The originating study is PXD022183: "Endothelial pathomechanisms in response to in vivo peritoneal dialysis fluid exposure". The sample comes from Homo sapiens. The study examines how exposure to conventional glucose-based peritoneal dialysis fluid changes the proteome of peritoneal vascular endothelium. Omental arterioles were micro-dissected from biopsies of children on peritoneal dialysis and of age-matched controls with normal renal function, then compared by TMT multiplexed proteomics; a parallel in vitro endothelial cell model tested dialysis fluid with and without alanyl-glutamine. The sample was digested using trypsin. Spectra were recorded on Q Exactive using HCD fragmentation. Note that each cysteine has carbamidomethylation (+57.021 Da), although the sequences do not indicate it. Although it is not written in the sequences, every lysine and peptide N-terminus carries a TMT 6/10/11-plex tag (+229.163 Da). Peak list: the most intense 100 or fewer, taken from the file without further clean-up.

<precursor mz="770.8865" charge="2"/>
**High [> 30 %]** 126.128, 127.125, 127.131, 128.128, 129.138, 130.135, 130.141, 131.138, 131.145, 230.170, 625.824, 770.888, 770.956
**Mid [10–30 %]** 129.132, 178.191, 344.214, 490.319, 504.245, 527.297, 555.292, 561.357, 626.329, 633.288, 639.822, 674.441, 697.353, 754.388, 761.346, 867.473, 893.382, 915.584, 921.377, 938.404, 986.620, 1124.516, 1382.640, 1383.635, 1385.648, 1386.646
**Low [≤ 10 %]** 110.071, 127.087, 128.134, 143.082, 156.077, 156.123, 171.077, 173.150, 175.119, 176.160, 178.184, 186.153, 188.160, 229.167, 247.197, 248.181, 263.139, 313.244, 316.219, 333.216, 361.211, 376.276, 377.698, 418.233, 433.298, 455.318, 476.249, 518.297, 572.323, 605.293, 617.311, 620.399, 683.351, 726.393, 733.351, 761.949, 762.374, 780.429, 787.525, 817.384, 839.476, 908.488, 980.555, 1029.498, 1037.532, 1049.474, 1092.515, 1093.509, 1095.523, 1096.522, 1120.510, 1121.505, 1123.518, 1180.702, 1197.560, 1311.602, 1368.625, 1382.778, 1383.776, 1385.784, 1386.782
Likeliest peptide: NCEQCKPF
Confidence in the match: high, 99%
Modified residues: only the fixed ones
Calculated monoisotopic mass: 1539.7580 Da
Error: +0.3 ppm
Bonds covered: 6 of 7
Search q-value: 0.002
Taxon: Homo sapiens
Observed mass: 1539.758 Da
Termini: one end was not made by the enzyme
Order not fixed by the main ion series: P7-F8
Fragment annotation:
126.128: reporter
127.125: reporter
127.131: reporter
128.128: reporter
128.134: reporter
129.132: reporter
129.138: reporter
130.135: reporter
130.141: reporter
131.138: reporter
131.145: reporter
230.170: whole tag
263.139: y2
316.219: a1
344.214: b1
476.249: a2
504.245: b2
605.293: a3
620.399: y3
633.288: b3
639.822: b6++
733.351: a4
761.346: b4
762.374: precursor-NH3++
770.888: precursor++
780.429: y4
893.382: a5
908.488: y5
921.377: b5
1037.532: y6
1197.560: y7